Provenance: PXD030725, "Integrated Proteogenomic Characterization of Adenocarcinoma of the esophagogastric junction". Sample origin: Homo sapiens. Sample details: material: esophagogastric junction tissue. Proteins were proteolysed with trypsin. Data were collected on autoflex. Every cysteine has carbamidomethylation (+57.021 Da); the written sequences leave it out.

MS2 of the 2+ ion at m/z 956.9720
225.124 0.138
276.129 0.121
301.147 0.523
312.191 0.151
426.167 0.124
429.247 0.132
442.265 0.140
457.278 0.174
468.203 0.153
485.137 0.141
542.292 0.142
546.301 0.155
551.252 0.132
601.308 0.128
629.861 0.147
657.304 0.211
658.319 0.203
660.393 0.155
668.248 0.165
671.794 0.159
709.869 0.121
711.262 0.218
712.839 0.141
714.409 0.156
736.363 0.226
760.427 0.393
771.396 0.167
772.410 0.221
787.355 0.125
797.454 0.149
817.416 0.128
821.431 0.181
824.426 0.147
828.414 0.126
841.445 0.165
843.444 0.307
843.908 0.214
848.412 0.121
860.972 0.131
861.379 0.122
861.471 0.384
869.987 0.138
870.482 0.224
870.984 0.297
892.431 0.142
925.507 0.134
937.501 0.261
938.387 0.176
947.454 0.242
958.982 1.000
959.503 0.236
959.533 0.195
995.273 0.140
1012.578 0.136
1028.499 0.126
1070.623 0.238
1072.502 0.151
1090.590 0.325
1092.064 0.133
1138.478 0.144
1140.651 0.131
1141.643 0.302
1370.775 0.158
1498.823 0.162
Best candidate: EFSMTDIDLTTLNISGR, high, 90%
Mods: none
Formula: C81H133N21O30S
Matched intensity: 11%
Bond coverage: 6 of 16
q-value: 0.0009
Taxon: Homo sapiens
Assigned peaks: 546.301 is y5, 709.869 is y13++, 711.262 is b6, 760.427 is y7, 861.471 is y8, 892.431 is y16++